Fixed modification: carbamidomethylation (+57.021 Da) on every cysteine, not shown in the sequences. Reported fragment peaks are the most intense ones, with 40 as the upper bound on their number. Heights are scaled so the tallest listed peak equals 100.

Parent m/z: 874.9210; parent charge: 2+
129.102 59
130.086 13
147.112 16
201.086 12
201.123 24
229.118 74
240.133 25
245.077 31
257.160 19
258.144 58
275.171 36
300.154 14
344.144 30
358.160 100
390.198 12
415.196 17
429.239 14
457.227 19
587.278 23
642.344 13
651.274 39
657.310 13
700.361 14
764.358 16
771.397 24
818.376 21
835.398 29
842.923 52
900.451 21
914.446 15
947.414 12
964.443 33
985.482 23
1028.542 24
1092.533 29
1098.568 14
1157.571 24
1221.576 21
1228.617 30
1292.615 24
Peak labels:
| m/z | ion |
|---|---|
| 147.112 | y1 +K |
| 275.171 | y2 +Q |
| 390.198 | y3 +D |
| 651.274 | y5 +NM[Oxidation] |
| 764.358 | y6 +I |
| 835.398 | y7 +A |
| 964.443 | y8 +E |
| 1092.533 | y9 +K |
| 1221.576 | y10 +E |
| 1292.615 | y11 +A |
| 818.376 | y14++ +DEV |
| 229.118 | b2 +LD |
| 358.160 | b3 +E |
| 457.227 | b4 +V |
| 657.310 | b6 +AE |
| 914.446 | b8 +KE |
| 985.482 | b9 +A |
| 1098.568 | b10 +I |
| 129.102 | y1-H2O |
| 130.086 | y1-NH3 |
| 257.160 | y2-H2O |
| 258.144 | y2-NH3 |
| 587.278 | y5-CH4SO |
| 700.361 | y6-CH4SO |
| 771.397 | y7-CH4SO |
| 947.414 | y8-NH3 |
| 1157.571 | y10-CH4SO |
| 1228.617 | y11-CH4SO |
| 201.123 | a2 |
| 842.923 | parent-CH4SO++ |
| 201.086 | internal AE |
| 245.077 | internal DE |
| 300.154 | internal EVA |
| 344.144 | internal DEV |
Rank 1: LDEVAEKEAINM[Oxidation]DQK (very strong, 99%)
Modified residues: oxidation on M12 | Calculated monoisotopic mass: 1747.8298 Da | Precursor mass error: -1.4 ppm | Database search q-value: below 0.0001 | Protein: Mitochondria-targeted chaperonin (CPN60_1, B7FQ72) | Measured neutral mass: 1747.827 Da | Order taken from the database: N11-M12

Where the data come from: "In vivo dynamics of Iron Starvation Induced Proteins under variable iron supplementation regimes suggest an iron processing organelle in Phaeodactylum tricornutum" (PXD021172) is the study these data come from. Taxonomy: Phaeodactylum tricornutum. Experimental condition: material: cells. Protein cleavage by trypsin. Which instrument? Q Exactive Plus.